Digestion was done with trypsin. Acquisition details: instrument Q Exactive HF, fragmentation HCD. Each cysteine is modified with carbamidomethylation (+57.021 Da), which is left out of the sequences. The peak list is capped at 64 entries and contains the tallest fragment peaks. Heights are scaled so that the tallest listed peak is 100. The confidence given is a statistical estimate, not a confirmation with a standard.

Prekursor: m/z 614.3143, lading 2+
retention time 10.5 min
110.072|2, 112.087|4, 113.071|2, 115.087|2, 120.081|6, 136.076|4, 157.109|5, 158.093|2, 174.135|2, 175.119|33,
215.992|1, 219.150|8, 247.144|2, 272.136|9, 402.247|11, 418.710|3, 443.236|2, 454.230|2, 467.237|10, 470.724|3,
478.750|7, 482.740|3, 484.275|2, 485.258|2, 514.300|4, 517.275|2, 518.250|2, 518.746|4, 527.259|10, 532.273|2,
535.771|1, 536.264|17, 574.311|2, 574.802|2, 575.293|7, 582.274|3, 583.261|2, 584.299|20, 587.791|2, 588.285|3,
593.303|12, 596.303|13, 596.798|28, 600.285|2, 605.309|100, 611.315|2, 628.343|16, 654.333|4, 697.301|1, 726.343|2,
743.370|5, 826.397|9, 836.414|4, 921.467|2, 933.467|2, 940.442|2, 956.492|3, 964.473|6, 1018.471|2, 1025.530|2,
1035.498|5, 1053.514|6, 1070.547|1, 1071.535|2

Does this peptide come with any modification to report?
Nope.

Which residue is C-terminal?
Arginine (R)

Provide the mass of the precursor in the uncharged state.
The value is 1226.614 Da, the product of (m/z − 1.00728) and 2.

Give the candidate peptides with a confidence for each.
{"RDGRDNPLER": 0.99}

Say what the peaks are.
{"immonium R-NH3": 112.087, "y1-H2O": 157.109, "y1-NH3": 158.093, "y1": 175.119, "b2": 272.136, "internal-NPLE": 454.230, "y8++": 478.750, "b4": 485.258, "y4": 514.300, "b9-H2O++": 518.250, "b9-NH3++": 518.746, "b9++": 527.259, "y9++": 536.264, "b5-H2O": 582.274, "b5-NH3": 583.261, "b5": 600.285, "p-H2O++": 605.309, "y5-NH3": 611.315, "y5": 628.343, "b6-NH3": 697.301, "y6-NH3": 726.343, "y6": 743.370, "y8": 956.492, "b9-H2O": 1035.498, "b9": 1053.514}

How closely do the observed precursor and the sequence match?
Theory gives m/z 614.3131; the error is then +2.0 ppm.

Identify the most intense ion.
The peak at m/z 605.309 comes from p-H2O++, that is, the whole peptide after loss of water.